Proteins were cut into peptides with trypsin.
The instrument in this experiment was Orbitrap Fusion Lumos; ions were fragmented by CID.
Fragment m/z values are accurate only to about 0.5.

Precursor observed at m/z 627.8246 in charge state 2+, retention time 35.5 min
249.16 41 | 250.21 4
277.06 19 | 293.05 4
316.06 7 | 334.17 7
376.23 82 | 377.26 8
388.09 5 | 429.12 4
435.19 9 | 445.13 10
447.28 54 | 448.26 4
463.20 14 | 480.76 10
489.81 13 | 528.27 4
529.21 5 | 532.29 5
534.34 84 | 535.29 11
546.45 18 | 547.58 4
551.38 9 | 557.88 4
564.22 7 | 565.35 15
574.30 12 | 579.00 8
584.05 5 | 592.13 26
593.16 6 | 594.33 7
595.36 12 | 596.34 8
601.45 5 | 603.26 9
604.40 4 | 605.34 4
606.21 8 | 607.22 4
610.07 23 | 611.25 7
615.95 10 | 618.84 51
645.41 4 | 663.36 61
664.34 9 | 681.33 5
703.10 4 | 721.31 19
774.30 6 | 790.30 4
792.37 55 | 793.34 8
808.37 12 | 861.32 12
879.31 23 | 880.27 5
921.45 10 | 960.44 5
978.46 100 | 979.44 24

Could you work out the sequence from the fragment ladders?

The precursor sits at m/z 627.8246 with charge 2+, so the neutral mass is 1253.635 Da.

With water plus a proton (19.018) as the starting point, the y ladder from the C-terminus reads:
y1 376.23: +357.21 = K(+229.16)
y2 447.28: +71.05 = A
y3 534.34: +87.06 = S
y4 663.36: +129.02 = E
y5 792.37: +129.01 = E
y6 921.45: +129.08 = E
y7 978.46: +57.01 = G
The whole peptide (MH+) lies 276.18 above the last y ion, matching tentatively E + F, or E + M(+15.99), or L/I + Y, order unknown

Take a proton (1.007) as the start and read the b series from the N-terminus:
b2 277.06: +276.05 = tentatively E + F, or E + M(+15.99), or L/I + Y, order unknown
b3 334.17: +57.11 = G
b4 463.20: +129.03 = E
b5 592.13: +128.93 = E
b6 721.31: +129.18 = E
b7 808.37: +87.06 = S
b8 879.31: +70.94 = A
Remaining mass between the last b ion and MH+ - H2O: 357.32 = K(+229.16)

Putting the steps together: (276.05 Da)GEEESAK(+229.16). This is not a full sequence.

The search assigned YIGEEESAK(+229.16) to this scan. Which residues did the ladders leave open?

276.05 = YI (calculated 276.147)
Whole peptide: calculated 1253.634 Da, measured 1253.635.

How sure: confident, 99%
Peak labels: y1 = 376.23, y2 = 447.28, y3 = 534.34, y4 = 663.36, y5 = 792.37, y6 = 921.45, y7 = 978.46, y7²⁺ = 489.81, y8²⁺ = 546.45, b2 = 277.06, b3 = 334.17, b4 = 463.20, b5 = 592.13, b6 = 721.31, b7 = 808.37, b8 = 879.31, y4-H2O = 645.41, y5-H2O = 774.30, y7-H2O = 960.44, y7-H2O²⁺ = 480.76, b3-H2O = 316.06, b4-H2O = 445.13, b5-H2O = 574.30, b7-H2O = 790.30, b8-H2O = 861.32, a2 = 249.16, a4 = 435.19, a5 = 564.22, p-H2O²⁺ = 618.84, y1 iso1 = 377.26, y2 iso1 = 448.26, y3 iso1 = 535.29, b5 iso1 = 593.16, y4 iso1 = 664.34, y5 iso1 = 793.34, b8 iso1 = 880.27, y7 iso1 = 979.44